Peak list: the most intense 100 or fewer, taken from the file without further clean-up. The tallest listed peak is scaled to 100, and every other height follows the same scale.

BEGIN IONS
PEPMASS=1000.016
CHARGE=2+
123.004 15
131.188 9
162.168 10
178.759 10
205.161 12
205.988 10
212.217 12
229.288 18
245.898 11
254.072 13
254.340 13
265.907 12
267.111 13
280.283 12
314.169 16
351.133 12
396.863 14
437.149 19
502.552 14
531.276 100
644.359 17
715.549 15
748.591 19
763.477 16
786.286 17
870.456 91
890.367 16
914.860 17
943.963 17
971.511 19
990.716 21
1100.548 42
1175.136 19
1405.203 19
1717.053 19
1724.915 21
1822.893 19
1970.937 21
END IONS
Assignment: VVDLSGTQVETPELPADTK
Match confidence: 90%
Other possibilities: -
Elemental formula: C86H143N21O33
Calculated monoisotopic mass: 1998.0157 Da
Share of listed intensity explained: 37%
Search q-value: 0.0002
Precursor neutral mass: 1998.017 Da
Order taken from the database: V1-D3, L4-V9, P12-E13, P15-K19
Peaks accounted for:
mz,ion
314.169,b(3)
531.276,y(5)
644.359,y(6)
870.456,y(8)
971.511,y(9)
1100.548,y(10)

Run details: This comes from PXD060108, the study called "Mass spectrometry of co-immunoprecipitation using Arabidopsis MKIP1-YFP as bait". The sample material stems from Arabidopsis thaliana. The sample: strain: Col-0; extract: anti-YFP co-immunoprecipitate. Protease for the digest: trypsin. The instrument was Q Exactive. Note that fragments of known charge are reported as if singly charged.